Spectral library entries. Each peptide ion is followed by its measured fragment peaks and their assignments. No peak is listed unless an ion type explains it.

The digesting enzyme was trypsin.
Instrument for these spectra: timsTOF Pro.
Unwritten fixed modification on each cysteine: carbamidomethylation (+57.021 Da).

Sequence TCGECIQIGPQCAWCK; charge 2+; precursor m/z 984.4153
mass=307.145;height=0.03 "y2"
mass=319.107;height=0.03 "b3"
mass=448.147;height=0.03 "b4"
mass=493.224;height=0.05 "y3"
mass=608.180;height=0.05 "b5"
mass=693.267;height=0.03 "a6"
mass=703.249;height=0.05 "b6-H2O"
mass=721.264;height=0.11 "b6"
mass=724.288;height=0.04 "y5"
mass=831.311;height=0.05 "b7-H2O"
mass=849.318;height=0.13 "b7"
mass=933.890;height=0.02 "y15^2+"
mass=934.407;height=0.03 "a8"
mass=944.385;height=0.05 "b8-H2O"
mass=949.404;height=0.10 "y7"
mass=962.404;height=0.20 "b8"
mass=1006.421;height=0.42 "y8"
mass=1019.420;height=0.05 "b9"
mass=1119.502;height=0.03 "y9"
mass=1247.559;height=0.07 "y10"
mass=1360.662;height=0.02 "y11"
mass=1520.674;height=0.02 "y12"
mass=1706.751;height=0.04 "y14"
mass=1866.787;height=0.03 "y15"
mass=1967.817;height=1.00 "parent"
Probability: 99%

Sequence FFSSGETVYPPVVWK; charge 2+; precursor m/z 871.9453
mass=267.150;height=0.04 "a2"
mass=294.180;height=0.05 "int PPV"
mass=333.186;height=0.05 "y2"
mass=432.259;height=0.05 "y3"
mass=451.197;height=0.07 "b4-H2O"
mass=526.232;height=0.06 "b5"
mass=655.272;height=0.05 "b6"
mass=725.432;height=1.00 "y6"
mass=738.312;height=0.10 "b7-H2O"
mass=756.327;height=0.05 "b7"
mass=888.495;height=0.52 "y7"
mass=987.566;height=0.19 "y8"
mass=1000.439;height=0.06 "b9-H2O"
mass=1018.453;height=0.07 "b9"
mass=1088.612;height=0.24 "y9"
mass=1274.685;height=0.14 "y11"
mass=1361.713;height=0.07 "y12"
mass=1448.744;height=0.17 "y13"
Probability: 99%